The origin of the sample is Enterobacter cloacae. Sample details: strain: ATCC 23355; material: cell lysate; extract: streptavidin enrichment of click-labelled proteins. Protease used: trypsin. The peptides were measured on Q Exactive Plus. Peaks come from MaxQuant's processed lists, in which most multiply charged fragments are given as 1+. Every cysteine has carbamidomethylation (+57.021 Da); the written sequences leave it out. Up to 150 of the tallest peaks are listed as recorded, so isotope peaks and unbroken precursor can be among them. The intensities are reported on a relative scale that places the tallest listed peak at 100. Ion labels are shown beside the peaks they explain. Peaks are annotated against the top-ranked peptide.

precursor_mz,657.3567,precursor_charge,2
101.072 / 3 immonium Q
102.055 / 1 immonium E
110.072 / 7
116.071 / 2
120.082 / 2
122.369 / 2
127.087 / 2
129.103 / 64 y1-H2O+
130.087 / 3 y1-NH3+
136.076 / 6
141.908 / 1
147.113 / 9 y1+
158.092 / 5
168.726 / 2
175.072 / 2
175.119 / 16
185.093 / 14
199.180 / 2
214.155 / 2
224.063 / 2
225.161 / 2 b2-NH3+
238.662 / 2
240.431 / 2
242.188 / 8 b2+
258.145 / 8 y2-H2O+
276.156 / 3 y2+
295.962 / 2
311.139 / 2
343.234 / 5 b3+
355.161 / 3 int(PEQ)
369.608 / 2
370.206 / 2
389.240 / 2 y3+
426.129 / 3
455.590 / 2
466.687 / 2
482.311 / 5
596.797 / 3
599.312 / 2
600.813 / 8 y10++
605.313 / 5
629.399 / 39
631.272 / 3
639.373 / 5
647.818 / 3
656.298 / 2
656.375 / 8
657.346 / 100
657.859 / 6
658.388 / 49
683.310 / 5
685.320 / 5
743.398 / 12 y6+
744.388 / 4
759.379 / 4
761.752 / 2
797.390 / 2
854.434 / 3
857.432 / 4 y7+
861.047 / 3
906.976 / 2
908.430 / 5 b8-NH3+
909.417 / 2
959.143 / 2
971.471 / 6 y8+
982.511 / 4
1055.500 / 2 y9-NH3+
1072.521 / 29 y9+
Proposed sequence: LKTNNPEQIEK (confidence 99%)
Mods: none
Monoisotopic mass: 1312.6987 Da
Precursor mass error: +0.1 ppm
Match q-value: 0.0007